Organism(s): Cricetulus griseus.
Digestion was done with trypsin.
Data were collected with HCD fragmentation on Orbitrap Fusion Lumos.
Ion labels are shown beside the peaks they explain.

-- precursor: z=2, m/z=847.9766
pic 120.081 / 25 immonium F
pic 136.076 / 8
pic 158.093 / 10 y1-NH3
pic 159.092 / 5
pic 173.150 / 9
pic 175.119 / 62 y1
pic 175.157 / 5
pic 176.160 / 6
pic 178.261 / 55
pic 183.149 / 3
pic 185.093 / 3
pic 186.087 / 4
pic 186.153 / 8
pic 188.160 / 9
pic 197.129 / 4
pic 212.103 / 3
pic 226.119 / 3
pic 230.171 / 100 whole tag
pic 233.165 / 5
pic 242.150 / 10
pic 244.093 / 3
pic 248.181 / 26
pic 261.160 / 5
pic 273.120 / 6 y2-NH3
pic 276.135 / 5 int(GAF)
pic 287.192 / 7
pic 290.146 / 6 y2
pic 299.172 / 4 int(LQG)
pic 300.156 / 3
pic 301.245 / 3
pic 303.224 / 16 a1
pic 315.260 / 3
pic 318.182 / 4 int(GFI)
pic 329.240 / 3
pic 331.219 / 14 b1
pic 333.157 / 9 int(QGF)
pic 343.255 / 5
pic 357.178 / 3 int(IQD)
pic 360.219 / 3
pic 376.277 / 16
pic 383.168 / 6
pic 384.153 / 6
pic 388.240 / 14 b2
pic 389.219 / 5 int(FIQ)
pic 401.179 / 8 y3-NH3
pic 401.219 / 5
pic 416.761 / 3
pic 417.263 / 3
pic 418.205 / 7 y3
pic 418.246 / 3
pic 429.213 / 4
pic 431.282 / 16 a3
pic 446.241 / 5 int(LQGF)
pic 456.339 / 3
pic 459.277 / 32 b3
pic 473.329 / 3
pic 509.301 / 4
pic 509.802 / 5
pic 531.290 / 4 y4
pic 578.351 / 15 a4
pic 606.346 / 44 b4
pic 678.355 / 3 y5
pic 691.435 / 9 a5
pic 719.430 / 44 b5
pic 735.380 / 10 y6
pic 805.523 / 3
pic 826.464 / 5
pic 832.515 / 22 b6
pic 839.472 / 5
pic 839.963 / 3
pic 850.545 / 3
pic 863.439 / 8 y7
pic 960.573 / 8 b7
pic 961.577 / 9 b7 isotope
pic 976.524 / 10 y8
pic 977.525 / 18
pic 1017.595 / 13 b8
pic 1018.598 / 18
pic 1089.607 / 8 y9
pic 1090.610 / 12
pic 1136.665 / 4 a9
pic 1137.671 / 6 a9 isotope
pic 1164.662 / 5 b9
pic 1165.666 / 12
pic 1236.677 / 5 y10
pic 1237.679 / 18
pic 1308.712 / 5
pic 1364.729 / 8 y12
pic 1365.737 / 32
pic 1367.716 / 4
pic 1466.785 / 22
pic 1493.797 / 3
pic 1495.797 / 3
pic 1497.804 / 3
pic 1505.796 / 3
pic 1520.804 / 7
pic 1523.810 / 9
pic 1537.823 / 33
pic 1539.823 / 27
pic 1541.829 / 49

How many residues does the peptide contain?
It has 13 residues.

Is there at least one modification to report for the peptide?
Yes - a TMT 6/10/11-plex tag on the N-terminus.

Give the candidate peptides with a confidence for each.
(tmt)-TGAFLLQGFIQDR, near certain